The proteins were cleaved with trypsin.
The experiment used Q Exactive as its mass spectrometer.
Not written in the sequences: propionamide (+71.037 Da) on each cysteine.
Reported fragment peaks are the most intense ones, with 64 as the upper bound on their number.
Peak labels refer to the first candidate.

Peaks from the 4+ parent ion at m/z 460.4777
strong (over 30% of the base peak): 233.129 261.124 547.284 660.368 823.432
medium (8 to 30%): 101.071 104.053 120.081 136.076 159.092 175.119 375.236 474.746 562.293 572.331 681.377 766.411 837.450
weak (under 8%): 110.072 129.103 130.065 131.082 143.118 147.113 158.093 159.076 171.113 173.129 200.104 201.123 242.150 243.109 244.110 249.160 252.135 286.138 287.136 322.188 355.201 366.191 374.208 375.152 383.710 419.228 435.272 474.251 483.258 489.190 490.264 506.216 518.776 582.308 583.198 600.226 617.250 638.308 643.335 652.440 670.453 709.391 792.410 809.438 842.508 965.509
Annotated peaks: y_1 = 175.119; y_2 = 322.188; y_3 = 435.272; y_4 = 572.331; y_5 = 709.391; y_5++ = 355.201; y_6 = 766.411; y_6++ = 383.710; y_7 = 837.450; y_7++ = 419.228; y_8 = 965.509; y_8++ = 483.258; y_9++ = 518.776; y_10++ = 562.293; b_3 = 375.152; b_4 = 489.190; b_5 = 617.250; y_1-NH3 = 158.093; y_8-NH3++ = 474.746; b_5-NH3 = 600.226; int SAQ = 287.136; imm Q = 101.071; imm M = 104.053; imm H = 110.072; imm F = 120.081; imm W = 159.092
Top hit: MGWNQVSAQAGHHLFR (0.99)
Formula: C81H119N27O21S
Error: +1.2 ppm
Bond coverage: 13 of 15
Termini: one end was not made by the enzyme
Order taken from the database: M1-W3